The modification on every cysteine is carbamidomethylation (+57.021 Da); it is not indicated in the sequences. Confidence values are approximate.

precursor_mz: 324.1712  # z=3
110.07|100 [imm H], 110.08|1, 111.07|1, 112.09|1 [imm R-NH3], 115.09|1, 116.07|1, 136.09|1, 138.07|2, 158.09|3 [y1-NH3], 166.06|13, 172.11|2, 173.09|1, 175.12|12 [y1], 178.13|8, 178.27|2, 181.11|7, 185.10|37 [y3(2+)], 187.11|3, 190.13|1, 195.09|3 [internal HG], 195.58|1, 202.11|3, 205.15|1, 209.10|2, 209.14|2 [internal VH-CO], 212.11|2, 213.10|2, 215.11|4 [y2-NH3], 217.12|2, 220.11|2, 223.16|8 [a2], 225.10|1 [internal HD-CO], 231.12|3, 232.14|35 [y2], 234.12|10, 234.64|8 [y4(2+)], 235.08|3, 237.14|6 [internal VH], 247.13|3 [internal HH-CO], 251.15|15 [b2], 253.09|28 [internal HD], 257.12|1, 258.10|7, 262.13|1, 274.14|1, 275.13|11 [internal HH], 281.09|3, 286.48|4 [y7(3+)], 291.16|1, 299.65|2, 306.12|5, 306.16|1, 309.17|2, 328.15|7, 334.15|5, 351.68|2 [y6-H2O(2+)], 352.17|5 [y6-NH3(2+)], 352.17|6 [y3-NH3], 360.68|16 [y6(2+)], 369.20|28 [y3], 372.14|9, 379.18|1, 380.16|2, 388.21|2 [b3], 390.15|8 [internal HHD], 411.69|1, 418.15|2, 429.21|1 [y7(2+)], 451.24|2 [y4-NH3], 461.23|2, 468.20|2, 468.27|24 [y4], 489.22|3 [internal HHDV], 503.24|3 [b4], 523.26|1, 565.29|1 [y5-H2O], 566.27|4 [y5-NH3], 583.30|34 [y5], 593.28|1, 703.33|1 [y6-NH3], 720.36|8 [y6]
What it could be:
1. LHHDVHGR - confident, 99%
Elemental formula: C41H63N17O11
Calculated monoisotopic mass: 969.4893 Da
Mass error: +2.5 ppm
Share of listed intensity explained: 76%
Cleavages seen: 7 of 7
Protein match: Small ribosomal subunit protein uS5 (rpsE, Q2K9J9)
Location: 93-100
Precursor neutral mass: 969.492 Da
Specificity: one end was not made by the enzyme
Residues whose order the peaks leave open: none

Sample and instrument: The sample was sourced from Rhizobium etli CFN 42. Comparative proteomics of Rhizobium etli CFN42 grown free-living for 6 h in ammonium-succinate minimal medium versus bacteroids isolated from Phaseolus vulgaris nodules at 18 days post-inoculation. Protein profiles were used to identify condition-specific isoenzymes and to infer transcriptional regulatory networks for each state. The sample: strain: CFN42; material: free-living cells; setting: free-living culture; time: 6 h growth; medium: minimal medium with ammonium chloride and succinate. Enzyme used for proteolysis: trypsin. Fragmentation by HCD; spectra measured on LTQ.